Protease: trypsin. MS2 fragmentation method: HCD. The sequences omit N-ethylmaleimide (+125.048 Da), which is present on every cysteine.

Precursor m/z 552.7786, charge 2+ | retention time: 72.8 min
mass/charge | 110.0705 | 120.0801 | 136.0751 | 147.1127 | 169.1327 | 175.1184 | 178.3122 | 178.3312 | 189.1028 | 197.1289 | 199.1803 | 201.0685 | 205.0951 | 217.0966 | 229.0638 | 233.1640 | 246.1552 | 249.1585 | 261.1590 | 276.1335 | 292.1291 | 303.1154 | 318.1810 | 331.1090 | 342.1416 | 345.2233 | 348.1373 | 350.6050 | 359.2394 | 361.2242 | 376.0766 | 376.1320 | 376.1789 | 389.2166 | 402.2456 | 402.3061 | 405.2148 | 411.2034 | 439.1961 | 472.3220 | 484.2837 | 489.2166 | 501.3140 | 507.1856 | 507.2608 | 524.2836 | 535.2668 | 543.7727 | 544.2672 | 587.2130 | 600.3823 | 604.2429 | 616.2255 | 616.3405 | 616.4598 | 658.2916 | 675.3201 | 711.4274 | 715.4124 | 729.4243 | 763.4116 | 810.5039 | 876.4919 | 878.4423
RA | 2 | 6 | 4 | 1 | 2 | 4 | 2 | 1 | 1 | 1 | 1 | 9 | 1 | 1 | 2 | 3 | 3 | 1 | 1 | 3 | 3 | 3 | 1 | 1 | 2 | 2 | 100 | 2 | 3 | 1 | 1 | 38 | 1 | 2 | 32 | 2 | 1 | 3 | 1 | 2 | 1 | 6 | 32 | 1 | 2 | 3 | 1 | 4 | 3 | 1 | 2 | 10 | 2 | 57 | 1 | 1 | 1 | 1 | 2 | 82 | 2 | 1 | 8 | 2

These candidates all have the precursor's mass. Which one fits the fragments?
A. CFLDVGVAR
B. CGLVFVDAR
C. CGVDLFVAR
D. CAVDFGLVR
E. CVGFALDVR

Answer A: CFLDVGVAR. b and y ions that find a matching peak: 11 for A, 3 for B, 4 for C, 2 for D and 3 for E.

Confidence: high, 99%
Labelled peaks:
120.08 immonium F
175.12 y1
201.07 a1
233.16 int FL-CO
246.16 y2
261.16 int FL
345.22 y3
348.14 a2
376.13 b2
402.25 y4
484.28 y5-NH3
489.22 b3
501.31 y5
543.77 parent-H2O^2
544.27 parent-NH3^2
604.24 b4
616.34 y6
729.42 y7
876.49 y8